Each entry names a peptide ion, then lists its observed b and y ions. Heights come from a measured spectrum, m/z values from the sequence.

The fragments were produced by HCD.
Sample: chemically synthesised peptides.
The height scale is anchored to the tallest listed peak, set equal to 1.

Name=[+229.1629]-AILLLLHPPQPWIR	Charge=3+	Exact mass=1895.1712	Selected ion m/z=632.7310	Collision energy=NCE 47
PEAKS
{175.119, 0.200} (y1)
{288.203, 0.040} (y2)
{301.207, 0.280} (b1)
{398.727, 0.030} (y6^2+)
{414.291, 0.460} (b2)
{447.253, 0.030} (y7^2+)
{474.282, 0.020} (y3)
{527.375, 0.980} (b3)
{571.335, 0.390} (y4)
{640.460, 1.000} (b4)
{699.394, 0.080} (y5)
{753.544, 0.390} (b5)
{796.446, 0.320} (y6)
{866.628, 0.060} (b6)
{893.499, 0.320} (y7)

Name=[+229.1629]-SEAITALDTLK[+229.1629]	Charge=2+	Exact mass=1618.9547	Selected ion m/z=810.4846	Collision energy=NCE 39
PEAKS
{317.202, 0.360} (b1)
{376.276, 1.000} (y1)
{446.245, 0.810} (b2)
{489.360, 0.260} (y2)
{517.282, 0.990} (b3)
{590.407, 0.810} (y3)
{630.366, 0.550} (b4)
{705.434, 0.220} (y4)
{731.414, 0.340} (b5)
{802.451, 0.320} (b6)
{818.518, 0.180} (y5)
{889.556, 0.160} (y6)
{915.535, 0.140} (b7)
{990.603, 0.280} (y7)
{1030.562, 0.340} (b8)
{1103.687, 0.090} (y8)
{1131.609, 0.090} (b9)
{1174.724, 0.080} (y9)
{1244.694, 0.040} (b10)
{1303.767, 0.030} (y10)

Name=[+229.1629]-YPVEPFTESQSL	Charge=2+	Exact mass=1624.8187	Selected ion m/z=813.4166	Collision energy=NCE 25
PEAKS
{132.102, 0.030} (y1)
{219.134, 0.090} (y2)
{347.193, 0.060} (y3)
{393.234, 0.190} (b1)
{434.225, 0.050} (y4)
{563.267, 0.020} (y5)
{589.355, 0.170} (b3)
{664.315, 0.020} (y6)
{718.397, 1.000} (b4)
{815.450, 0.020} (b5)
{908.436, 0.090} (y8)
{962.518, 0.280} (b6)
{1037.479, 0.010} (y9)
{1063.566, 0.140} (b7)
{1192.609, 0.250} (b8)
{1233.600, 0.020} (y11)
{1279.641, 0.120} (b9)
{1407.699, 0.040} (b10)

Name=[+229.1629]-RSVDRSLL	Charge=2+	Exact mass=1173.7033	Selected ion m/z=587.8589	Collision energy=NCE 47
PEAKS
{132.102, 0.240} (y1)
{245.186, 0.130} (y2)
{344.203, 1.000} (b4^2+)
{386.271, 0.220} (b1)
{422.254, 0.440} (b5^2+)
{465.770, 0.230} (b6^2+)
{473.303, 0.080} (b2)
{488.319, 0.730} (y4)
{522.312, 0.310} (b7^2+)
{572.372, 0.170} (b3)
{603.346, 0.070} (y5)
{687.399, 0.860} (b4)
{702.414, 0.050} (y6)
{789.446, 0.360} (y7)

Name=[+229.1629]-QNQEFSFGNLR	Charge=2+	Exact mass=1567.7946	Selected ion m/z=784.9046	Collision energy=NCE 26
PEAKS
{175.119, 0.800} (y1)
{288.203, 0.170} (y2)
{358.229, 1.000} (b1)
{459.267, 0.200} (y4)
{472.272, 0.340} (b2)
{600.330, 0.370} (b3)
{606.336, 0.160} (y5)
{693.368, 0.260} (y6)
{729.373, 0.970} (b4)
{840.436, 0.690} (y7)
{876.441, 0.500} (b5)
{963.473, 0.480} (b6)
{969.479, 0.240} (y8)
{1097.537, 0.280} (y9)
{1110.542, 0.350} (b7)
{1167.563, 0.220} (b8)
{1211.580, 0.790} (y10)
{1281.606, 0.380} (b9)
{1394.690, 0.420} (b10)

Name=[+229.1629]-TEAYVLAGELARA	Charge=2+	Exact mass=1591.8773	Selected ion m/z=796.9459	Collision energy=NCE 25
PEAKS
{246.156, 0.050} (y2)
{317.193, 0.050} (y3)
{331.218, 0.260} (b1)
{430.277, 0.430} (y4)
{460.260, 0.520} (b2)
{531.298, 0.260} (b3)
{687.378, 0.220} (y7)
{752.422, 1.000} (b12^2+)
{793.429, 0.420} (b5)
{800.462, 0.340} (y8)
{899.531, 0.230} (y9)
{977.551, 0.250} (b7)
{1062.594, 0.160} (y10)
{1133.631, 0.260} (y11)

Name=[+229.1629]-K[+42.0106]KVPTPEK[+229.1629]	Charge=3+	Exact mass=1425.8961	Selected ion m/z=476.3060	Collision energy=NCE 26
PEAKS
{264.689, 0.130} (b2^2+)
{301.689, 0.550} (y3^2+)
{314.223, 0.430} (b3^2+)
{352.213, 0.040} (y4^2+)
{362.750, 0.030} (b4^2+)
{376.276, 0.270} (y1)
{400.739, 0.130} (y5^2+)
{413.273, 0.230} (b5^2+)
{450.274, 0.060} (y6^2+)
{505.318, 0.200} (y2)
{528.371, 0.370} (b2)
{602.371, 1.000} (y3)
{627.439, 0.690} (b3)
{703.419, 0.090} (y4)
{800.472, 0.260} (y5)
{825.540, 0.100} (b5)